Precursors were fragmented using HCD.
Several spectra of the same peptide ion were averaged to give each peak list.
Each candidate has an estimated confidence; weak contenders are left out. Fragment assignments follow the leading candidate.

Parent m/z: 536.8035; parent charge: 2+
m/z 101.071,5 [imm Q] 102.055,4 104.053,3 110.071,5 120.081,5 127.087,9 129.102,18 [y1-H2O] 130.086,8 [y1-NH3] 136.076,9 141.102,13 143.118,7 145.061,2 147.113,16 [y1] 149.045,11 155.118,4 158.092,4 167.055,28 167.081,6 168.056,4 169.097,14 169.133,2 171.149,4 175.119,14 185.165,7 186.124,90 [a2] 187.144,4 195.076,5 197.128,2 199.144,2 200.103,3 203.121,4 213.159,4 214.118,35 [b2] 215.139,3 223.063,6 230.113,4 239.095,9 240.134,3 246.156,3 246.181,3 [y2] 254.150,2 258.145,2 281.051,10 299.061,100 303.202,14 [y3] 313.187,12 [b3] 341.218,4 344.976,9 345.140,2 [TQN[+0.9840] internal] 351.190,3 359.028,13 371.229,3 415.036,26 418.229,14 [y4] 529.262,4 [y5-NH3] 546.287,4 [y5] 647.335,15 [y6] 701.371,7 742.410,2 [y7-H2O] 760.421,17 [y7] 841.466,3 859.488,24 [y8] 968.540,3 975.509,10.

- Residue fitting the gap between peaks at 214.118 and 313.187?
  The gap comes to 99.069. The residue that fits is valine (V), residue mass 99.068.

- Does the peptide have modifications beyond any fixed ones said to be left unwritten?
  Yes, record deamidation on N7.

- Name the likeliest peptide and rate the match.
  NVVLTQN[+0.9840]GVK (secure, 99%)

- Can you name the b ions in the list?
  b2 and b3.

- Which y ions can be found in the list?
  y1, y2, y3, y4, y5, y6, y7 and y8.

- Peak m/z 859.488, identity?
  You are looking at y8 at m/z 859.488, which corresponds to the last 8 residues (VLTQNGVK), charge 1+.

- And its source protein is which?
  Putative polysaccharide export protein GfcE (gfcE, P0A932), residues 212 to 221.